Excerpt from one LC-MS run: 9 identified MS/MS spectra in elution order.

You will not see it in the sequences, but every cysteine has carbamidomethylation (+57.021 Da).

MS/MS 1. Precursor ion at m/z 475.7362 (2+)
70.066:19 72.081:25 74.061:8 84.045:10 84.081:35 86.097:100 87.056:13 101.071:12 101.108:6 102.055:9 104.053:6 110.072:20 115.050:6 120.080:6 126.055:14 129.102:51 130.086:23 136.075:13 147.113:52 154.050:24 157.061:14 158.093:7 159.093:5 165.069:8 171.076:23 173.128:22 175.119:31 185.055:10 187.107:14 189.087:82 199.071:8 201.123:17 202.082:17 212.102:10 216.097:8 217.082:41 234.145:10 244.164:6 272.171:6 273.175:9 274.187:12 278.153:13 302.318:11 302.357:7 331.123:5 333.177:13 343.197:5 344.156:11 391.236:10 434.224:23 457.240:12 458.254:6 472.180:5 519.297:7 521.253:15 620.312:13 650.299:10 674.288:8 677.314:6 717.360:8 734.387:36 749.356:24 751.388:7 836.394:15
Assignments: [(147.113, "y1 +K"), (278.153, "y2 +M"), (391.236, "y3 +L"), (519.297, "y4 +Q"), (734.387, "y6 +NT"), (217.082, "b2 +SE"), (331.123, "b3 +N"), (129.102, "y1-18"), (130.086, "y1-17"), (717.360, "y6-17"), (199.071, "b2-18"), (189.087, "a2"), (343.197, "internal TQL"), (344.156, "internal NTQ"), (457.240, "internal NTQL"), (74.061, "Imm-T"), (84.045, "Imm-E-18"), (84.081, "Imm-K-17"), (86.097, "Imm-L/I"), (87.056, "Imm-N"), (101.071, "Imm-Q"), (101.108, "Imm-K"), (102.055, "Imm-E"), (104.053, "Imm-M")]
Call: SENTQLMK
Confidence: confident, 99%
Lower-ranked matches: none

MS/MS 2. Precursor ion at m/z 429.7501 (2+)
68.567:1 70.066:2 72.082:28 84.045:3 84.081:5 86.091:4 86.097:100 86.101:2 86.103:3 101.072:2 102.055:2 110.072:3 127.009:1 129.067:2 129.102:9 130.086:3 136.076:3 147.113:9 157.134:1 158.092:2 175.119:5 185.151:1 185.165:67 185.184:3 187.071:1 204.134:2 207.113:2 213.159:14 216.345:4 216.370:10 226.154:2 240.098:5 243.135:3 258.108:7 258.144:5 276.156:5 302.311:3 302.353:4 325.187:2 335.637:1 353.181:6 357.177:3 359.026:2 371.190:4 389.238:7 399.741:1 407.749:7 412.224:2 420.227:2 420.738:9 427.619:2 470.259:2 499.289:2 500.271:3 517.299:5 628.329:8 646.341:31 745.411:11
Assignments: [(147.113, "y1 +K"), (276.156, "y2 +E"), (389.238, "y3 +L"), (517.299, "y4 +Q"), (646.341, "y5 +E"), (745.411, "y6 +V"), (213.159, "b2 +LV"), (470.259, "b4 +EQ"), (129.102, "y1-18"), (130.086, "y1-17"), (258.144, "y2-18"), (499.289, "y4-18"), (500.271, "y4-17"), (628.329, "y5-18"), (185.165, "a2"), (420.738, "p-18^2"), (240.098, "internal EQ-18"), (243.135, "internal LE"), (258.108, "internal EQ"), (353.181, "internal EQL-18"), (357.177, "internal VEQ"), (371.190, "internal EQL"), (72.082, "Imm-V"), (84.045, "Imm-E-18"), (84.081, "Imm-K-17"), (86.097, "Imm-L/I"), (101.072, "Imm-Q"), (102.055, "Imm-E")]
Call: LVEQLEK
Confidence: confident, 99%
Lower-ranked matches: none

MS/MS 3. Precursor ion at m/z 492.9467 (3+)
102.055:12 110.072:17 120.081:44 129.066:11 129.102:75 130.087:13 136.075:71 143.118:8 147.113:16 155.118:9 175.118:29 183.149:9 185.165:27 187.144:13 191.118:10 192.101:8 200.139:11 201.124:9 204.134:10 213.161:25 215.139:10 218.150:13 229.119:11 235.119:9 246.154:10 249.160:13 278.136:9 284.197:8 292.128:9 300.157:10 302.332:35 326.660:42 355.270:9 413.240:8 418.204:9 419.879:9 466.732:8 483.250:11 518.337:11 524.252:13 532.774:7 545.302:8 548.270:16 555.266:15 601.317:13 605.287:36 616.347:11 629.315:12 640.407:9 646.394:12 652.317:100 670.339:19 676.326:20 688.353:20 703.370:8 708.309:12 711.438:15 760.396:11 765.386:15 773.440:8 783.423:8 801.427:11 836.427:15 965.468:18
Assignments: [(147.113, "y1 +K"), (204.134, "y2 +G"), (545.302, "y5 +NNL"), (616.347, "y6 +A"), (703.370, "y7 +S"), (760.396, "y8 +G"), (355.270, "b3 +KLI"), (518.337, "b4 +Y"), (646.394, "b5 +Q"), (129.102, "y1-18"), (130.087, "y1-17"), (300.157, "y6-17^2"), (136.075, "Imm-Y")]
Call: KLIYQAGSANNLGK
Confidence: fairly confident, 90%
Lower-ranked matches: none
Likely interfering peptide: KAVIVEALPHNER, charge 3, m/z 492.62; its peaks: y1 175.118, b2 200.139, y3 418.204, y4 555.266, b6 640.407, y5 652.317, b7 711.438

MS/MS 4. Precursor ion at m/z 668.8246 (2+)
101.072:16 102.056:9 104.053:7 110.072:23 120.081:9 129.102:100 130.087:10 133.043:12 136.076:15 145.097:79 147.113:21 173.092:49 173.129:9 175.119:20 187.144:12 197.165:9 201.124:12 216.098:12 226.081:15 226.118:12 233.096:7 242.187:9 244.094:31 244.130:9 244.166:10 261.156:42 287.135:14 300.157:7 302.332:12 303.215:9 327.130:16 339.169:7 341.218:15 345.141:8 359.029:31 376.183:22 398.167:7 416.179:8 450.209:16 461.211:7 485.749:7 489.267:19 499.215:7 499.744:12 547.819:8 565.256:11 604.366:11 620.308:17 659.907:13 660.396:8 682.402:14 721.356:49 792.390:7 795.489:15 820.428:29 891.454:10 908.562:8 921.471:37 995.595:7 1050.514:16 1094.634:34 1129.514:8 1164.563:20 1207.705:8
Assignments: [(147.113, "y1 +K"), (261.156, "y2 +N"), (376.183, "y3 +D"), (489.267, "y4 +L"), (620.308, "y5 +M"), (721.356, "y6 +T"), (820.428, "y7 +V"), (921.471, "y8 +T"), (1050.514, "y9 +E"), (1164.563, "y10 +N"), (173.092, "b2 +TA"), (287.135, "b3 +N"), (416.179, "b4 +E"), (129.102, "y1-18"), (130.087, "y1-17"), (244.130, "y2-17"), (398.167, "b4-18"), (499.215, "b5-18"), (145.097, "a2"), (173.129, "internal TV-28"), (201.124, "internal TV"), (216.098, "internal NE-28"), (226.081, "internal NE-18"), (233.096, "internal TM"), (244.094, "internal NE"), (327.130, "internal NET-18"), (345.141, "internal NET"), (461.211, "internal TMLD"), (102.056, "Imm-E"), (104.053, "Imm-M")]
Call: TANETVTMLDNK
Confidence: confident, 99%
Lower-ranked matches: none

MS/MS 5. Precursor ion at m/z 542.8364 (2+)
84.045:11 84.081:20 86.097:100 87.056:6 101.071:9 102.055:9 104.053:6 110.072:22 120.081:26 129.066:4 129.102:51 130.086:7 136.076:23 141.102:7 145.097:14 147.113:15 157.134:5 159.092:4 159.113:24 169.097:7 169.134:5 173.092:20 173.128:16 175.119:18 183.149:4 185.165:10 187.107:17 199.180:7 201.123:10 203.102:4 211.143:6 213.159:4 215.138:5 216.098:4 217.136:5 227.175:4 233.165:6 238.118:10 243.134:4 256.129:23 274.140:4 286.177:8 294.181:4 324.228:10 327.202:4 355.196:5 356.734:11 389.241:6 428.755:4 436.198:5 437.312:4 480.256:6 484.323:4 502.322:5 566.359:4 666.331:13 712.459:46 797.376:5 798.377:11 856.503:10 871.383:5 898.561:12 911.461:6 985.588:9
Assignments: [(147.113, "y1 +K"), (389.241, "y3 +LE"), (502.322, "y4 +L"), (712.459, "y6 +PL"), (356.734, "y6^2"), (898.561, "y8 +SV"), (985.588, "y9 +S"), (187.107, "b2 +VS"), (274.140, "b3 +S"), (129.102, "y1-18"), (130.086, "y1-17"), (169.097, "b2-18"), (256.129, "b3-18"), (355.196, "b4-18"), (159.113, "a2"), (324.228, "internal PLL"), (437.312, "internal PLLL"), (84.045, "Imm-E-18"), (84.081, "Imm-K-17"), (86.097, "Imm-L/I"), (102.055, "Imm-E")]
Call: VSSVPLLLEK
Confidence: confident, 99%
Lower-ranked matches: none
Likely interfering peptide: TALMWAAYR, charge 2, m/z 541.78; its peaks: b2 173.092, y1 175.119, b3 286.177, y4 480.256, y5 666.331, y6 797.376

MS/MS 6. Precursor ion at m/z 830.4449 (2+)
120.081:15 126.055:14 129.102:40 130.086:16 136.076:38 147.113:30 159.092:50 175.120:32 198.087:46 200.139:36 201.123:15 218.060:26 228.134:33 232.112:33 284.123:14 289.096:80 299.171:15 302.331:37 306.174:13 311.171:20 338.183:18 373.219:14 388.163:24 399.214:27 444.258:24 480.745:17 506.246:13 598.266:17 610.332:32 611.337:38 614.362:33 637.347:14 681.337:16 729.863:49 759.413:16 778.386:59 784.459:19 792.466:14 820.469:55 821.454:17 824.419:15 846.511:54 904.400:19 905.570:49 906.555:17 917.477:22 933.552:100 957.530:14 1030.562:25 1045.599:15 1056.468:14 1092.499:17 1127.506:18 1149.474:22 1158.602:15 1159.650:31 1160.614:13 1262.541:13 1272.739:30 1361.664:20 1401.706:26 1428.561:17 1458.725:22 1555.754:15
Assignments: [(147.113, "y1 +K"), (846.511, "y7"), (1045.599, "y9 +AQ"), (1159.650, "y10 +N"), (1272.739, "y11 +L"), (218.060, "b2 +GC"), (289.096, "b3 +A"), (388.163, "b4 +V"), (129.102, "y1-18"), (130.086, "y1-17"), (957.530, "y8-17"), (598.266, "b6-17"), (821.454, "p-18^2"), (299.171, "internal LNA"), (311.171, "internal PNV"), (136.076, "Imm-Y")]
Call: GCAVLNAQPNVLYIK
Confidence: confident, 99%
Lower-ranked matches: none

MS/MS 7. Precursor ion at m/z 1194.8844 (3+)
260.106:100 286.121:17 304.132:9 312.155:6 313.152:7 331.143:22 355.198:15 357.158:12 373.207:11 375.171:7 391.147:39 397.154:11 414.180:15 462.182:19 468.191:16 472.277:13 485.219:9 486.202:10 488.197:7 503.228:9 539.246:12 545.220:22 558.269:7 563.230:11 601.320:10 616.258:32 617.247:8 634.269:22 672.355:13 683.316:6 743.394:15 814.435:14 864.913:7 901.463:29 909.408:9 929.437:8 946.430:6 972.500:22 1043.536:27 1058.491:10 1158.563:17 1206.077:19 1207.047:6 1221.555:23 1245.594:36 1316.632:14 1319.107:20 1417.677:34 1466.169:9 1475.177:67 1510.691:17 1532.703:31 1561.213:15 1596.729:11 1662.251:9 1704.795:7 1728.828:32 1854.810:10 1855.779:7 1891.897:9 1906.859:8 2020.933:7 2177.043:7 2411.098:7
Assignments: [(373.207, "y3 +EPK"), (472.277, "y4 +V"), (601.320, "y5 +E"), (672.355, "y6 +A"), (743.394, "y7 +A"), (814.435, "y8 +A"), (901.463, "y9 +S"), (972.500, "y10 +A"), (1043.536, "y11 +A"), (1158.563, "y12 +D"), (1245.594, "y13 +S"), (1316.632, "y14 +A"), (1417.677, "y15 +T"), (1532.703, "y16 +D"), (1728.828, "y18 +PV"), (864.913, "y18^2"), (1891.897, "y19 +Y"), (2020.933, "y20 +E"), (2177.043, "y22 +GV"), (1206.077, "y24^2 +PH"), (1319.107, "y26^2 +PE"), (1475.177, "y29^2 +PTN"), (1510.691, "y30^2 +A"), (1561.213, "y31^2 +T"), (1662.251, "y33^2 +MA"), (260.106, "b2 +MQ"), (391.147, "b3 +M"), (462.182, "b4 +A"), (563.230, "b5 +T"), (634.269, "b6 +A"), (1854.810, "b17"), (355.198, "y3-18"), (1466.169, "y29-18^2"), (545.220, "b5-18"), (616.258, "b6-18"), (617.247, "b6-17"), (286.121, "internal MAT-18"), (304.132, "internal MAT"), (312.155, "internal PVD"), (313.152, "internal PTN"), (331.143, "internal QMA"), (375.171, "internal MATA"), (539.246, "internal PTNPE"), (683.316, "internal PHGVEY")]
Call: MQMATAPTNPEPHGVEYPVDTASDAASAAAEVEPK
Confidence: confident, 99%
Lower-ranked matches: none

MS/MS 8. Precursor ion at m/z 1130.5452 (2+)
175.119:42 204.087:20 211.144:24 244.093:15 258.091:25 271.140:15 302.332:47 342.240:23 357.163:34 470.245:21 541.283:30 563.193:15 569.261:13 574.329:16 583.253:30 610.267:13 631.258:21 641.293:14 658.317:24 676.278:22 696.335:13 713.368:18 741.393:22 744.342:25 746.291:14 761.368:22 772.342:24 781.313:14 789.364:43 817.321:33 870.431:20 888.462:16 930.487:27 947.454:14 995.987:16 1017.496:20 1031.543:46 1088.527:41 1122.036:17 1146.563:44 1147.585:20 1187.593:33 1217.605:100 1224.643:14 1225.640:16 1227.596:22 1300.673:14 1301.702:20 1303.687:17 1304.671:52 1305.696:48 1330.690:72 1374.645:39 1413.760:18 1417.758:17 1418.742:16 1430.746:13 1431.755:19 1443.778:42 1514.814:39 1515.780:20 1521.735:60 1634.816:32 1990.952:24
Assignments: [(175.119, "y1 +R"), (574.329, "y6"), (930.487, "y10"), (1031.543, "y11 +T"), (1146.563, "y12 +D"), (1217.605, "y13 +A"), (1330.690, "y14 +L"), (1443.778, "y15 +L"), (1514.814, "y16 +A"), (746.291, "b7"), (817.321, "b8 +A"), (1122.036, "p-17^2")]
Call: DDTGDELALLADTGAEVASGALR
Confidence: fairly confident, 90%
Lower-ranked matches: none

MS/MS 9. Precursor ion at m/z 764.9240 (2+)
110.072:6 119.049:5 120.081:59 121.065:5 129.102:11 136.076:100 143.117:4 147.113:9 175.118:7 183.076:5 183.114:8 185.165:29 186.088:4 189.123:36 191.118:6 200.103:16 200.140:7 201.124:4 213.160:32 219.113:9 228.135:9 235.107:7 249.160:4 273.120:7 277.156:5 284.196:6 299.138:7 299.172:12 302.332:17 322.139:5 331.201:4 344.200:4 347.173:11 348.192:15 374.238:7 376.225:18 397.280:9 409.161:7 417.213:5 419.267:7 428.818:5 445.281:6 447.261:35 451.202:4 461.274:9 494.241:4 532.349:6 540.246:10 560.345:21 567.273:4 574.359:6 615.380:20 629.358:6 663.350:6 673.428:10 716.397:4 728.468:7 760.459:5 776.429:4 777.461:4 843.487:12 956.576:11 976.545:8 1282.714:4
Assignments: [(189.123, "y2 +VA"), (213.160, "b2 +VL"), (376.225, "b3 +Y"), (447.261, "b4 +A"), (560.345, "b5 +I"), (673.428, "b6 +L"), (760.459, "b7 +S"), (299.172, "y3-18"), (976.545, "b9-18"), (185.165, "a2"), (419.267, "a4"), (532.349, "a5"), (183.114, "internal LS-18"), (191.118, "internal FA-28"), (200.103, "internal AQ"), (200.140, "internal QV-28"), (201.124, "internal LS"), (219.113, "internal FA"), (228.135, "internal QV"), (235.107, "internal YA"), (249.160, "internal LY-28"), (277.156, "internal LY"), (322.139, "internal SSF"), (347.173, "internal FAQ"), (348.192, "internal LYA"), (461.274, "internal LYAI"), (494.241, "internal FFAQ"), (120.081, "Imm-F"), (136.076, "Imm-Y")]
Call: VLYAILSSFFAQVA
Confidence: confident, 99%
Lower-ranked matches: none
Likely interfering peptide: TGNVMDYVQYYLDLGLANIK, charge 3, m/z 764.05; its peaks: y1 147.113, b3 273.120, y3 374.238, y6 615.380, y7 728.468, y9 956.576

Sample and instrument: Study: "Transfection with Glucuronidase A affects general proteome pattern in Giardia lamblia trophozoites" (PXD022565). The sample derives from Giardia duodenalis assemblage B. Conditions of this sample: strain: WBC6; material: trophozoites; genotype: wild type (untransfected); medium: modified TYI-S-33. The digest was prepared with trypsin. Instrument: Q Exactive HF (fragmentation by HCD).